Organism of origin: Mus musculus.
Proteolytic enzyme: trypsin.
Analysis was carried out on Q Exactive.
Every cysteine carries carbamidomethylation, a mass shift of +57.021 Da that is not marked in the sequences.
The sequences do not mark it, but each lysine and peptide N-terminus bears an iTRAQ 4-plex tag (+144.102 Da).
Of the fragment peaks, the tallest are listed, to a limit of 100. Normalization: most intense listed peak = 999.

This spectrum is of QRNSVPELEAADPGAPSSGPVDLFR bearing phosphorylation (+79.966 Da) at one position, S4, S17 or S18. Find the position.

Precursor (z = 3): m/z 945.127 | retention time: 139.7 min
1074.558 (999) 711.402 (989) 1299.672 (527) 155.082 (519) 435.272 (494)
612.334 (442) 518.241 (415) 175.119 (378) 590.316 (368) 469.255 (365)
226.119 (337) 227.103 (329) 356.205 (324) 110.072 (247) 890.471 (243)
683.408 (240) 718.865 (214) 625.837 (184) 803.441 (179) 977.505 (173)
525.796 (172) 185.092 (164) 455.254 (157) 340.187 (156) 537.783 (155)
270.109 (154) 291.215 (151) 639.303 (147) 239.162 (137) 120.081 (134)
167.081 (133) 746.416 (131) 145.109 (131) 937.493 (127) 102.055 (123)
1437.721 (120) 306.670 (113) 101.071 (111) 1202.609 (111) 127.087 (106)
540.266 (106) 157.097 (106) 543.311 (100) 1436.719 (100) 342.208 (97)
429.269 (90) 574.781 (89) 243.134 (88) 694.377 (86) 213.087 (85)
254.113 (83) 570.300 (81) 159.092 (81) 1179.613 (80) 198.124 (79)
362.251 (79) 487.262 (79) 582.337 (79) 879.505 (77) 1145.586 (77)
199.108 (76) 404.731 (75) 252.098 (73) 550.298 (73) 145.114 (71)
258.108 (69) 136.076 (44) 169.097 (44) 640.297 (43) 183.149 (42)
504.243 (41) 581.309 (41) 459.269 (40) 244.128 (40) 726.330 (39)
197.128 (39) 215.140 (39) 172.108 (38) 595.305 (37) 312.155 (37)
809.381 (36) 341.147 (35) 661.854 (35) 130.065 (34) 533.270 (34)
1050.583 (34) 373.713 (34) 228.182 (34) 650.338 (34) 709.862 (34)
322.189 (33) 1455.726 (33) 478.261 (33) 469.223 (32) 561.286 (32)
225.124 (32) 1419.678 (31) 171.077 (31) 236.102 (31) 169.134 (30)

Ion evidence (b7 2+ at 518.241, y10 at 1074.558 and y13 at 1299.672) fits S4, not S17. When tested against b7 2+ at 518.241, y10 at 1074.558 and y13 at 1299.672, the placement at S4 holds and the placement at S18 does not. The modification is assigned to S4: QRNS[+79.9663]VPELEAADPGAPSSGPVDLFR.

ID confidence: 99%
Peak identities: 101.07 = imm. Q | 102.06 = imm. E | 120.08 = imm. F | 127.09 = int PG-CO | 145.11 = tag ion | 155.08 = int PG | 157.10 = int PS-CO | 167.08 = int PS-H2O | 169.10 = int AP | 169.13 = int VP-CO | 175.12 = y1 | 185.09 = int PS | 197.13 = int VP | 199.11 = int PE-CO | 213.09 = int DP | 215.14 = b2 2+ | 225.12 = int EL-H2O | 226.12 = int PGA | 227.10 = int PE | 243.13 = int EL | 258.11 = int AAD | 270.11 = int DPG | 306.67 = b4-H3PO4 2+ | 312.16 = int PVD | 322.19 = y2 | 340.19 = int PEL | 341.15 = int ADPG | 356.21 = b5-H3PO4 2+ | 373.71 = y6 2+ | 404.73 = b6-H3PO4 2+ | 429.27 = b2 | 435.27 = y3 | 469.26 = b7-H3PO4 2+ | 518.24 = b7 2+ | 525.80 = b8-H3PO4 2+ | 533.27 = y4-NH3 | 537.78 = y10 2+ | 540.27 = int PELEA | 543.31 = b3 | 550.30 = y4 | 574.78 = b8 2+ | 590.32 = b9-H3PO4 2+ | 612.33 = b4-H3PO4 | 625.84 = b10-H3PO4 2+ | 639.30 = b9 2+ | 650.34 = y13 2+ | 711.40 = b5-H3PO4 | 718.87 = b12-H3PO4 2+ | 746.42 = y6 | 803.44 = y7 | 809.38 = b5 | 890.47 = y8 | 937.49 = b7-H3PO4 | 977.51 = y9 | 1050.58 = b8-H3PO4 | 1074.56 = y10 | 1145.59 = y11 | 1179.61 = b9-H3PO4 | 1202.61 = y12 | 1299.67 = y13 | 1419.68 = b11 | 1436.72 = b12-H3PO4 | 1437.72 = b12-H3PO4 iso1